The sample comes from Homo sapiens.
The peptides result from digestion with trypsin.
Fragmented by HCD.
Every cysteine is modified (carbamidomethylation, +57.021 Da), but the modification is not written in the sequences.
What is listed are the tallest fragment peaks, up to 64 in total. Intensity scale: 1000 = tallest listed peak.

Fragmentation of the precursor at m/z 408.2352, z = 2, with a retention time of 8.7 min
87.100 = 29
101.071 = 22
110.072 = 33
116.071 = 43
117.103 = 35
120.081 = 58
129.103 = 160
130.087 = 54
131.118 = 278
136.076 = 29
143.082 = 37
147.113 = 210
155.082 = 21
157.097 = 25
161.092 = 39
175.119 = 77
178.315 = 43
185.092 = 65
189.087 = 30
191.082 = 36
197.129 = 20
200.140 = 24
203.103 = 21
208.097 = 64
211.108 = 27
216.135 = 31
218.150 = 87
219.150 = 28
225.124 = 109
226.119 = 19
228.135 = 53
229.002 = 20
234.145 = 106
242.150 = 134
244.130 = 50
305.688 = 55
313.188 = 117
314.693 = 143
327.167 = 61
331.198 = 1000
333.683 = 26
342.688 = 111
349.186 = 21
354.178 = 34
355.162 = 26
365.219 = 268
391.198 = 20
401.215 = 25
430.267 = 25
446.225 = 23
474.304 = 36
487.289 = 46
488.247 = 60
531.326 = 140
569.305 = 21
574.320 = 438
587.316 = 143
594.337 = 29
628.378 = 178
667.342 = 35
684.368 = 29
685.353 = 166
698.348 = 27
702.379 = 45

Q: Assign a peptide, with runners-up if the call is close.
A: {"LQSGVPSK": 0.99}

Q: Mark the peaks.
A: {"101.071": "Imm-Q", "129.103": "y1-H2O", "130.087": "y1-NH3", "147.113": "y1", "157.097": "int(GV)", "185.092": "int(PS)", "197.129": "int(VP)", "216.135": "y2-H2O", "225.124": "b2-NH3", "226.119": "int(SGV-H2O)", "234.145": "y2", "242.150": "b2", "244.130": "int(SGV)", "313.188": "y3-H2O", "331.198": "y3", "342.688": "y7-H2O²⁺", "430.267": "y4", "487.289": "y5", "574.320": "y6", "684.368": "y7-H2O", "685.353": "y7-NH3", "702.379": "y7"}

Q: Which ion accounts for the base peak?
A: m/z 331.198 is assigned as y3, that is, the last 3 residues (PSK), charge 1+.

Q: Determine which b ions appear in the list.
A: b2.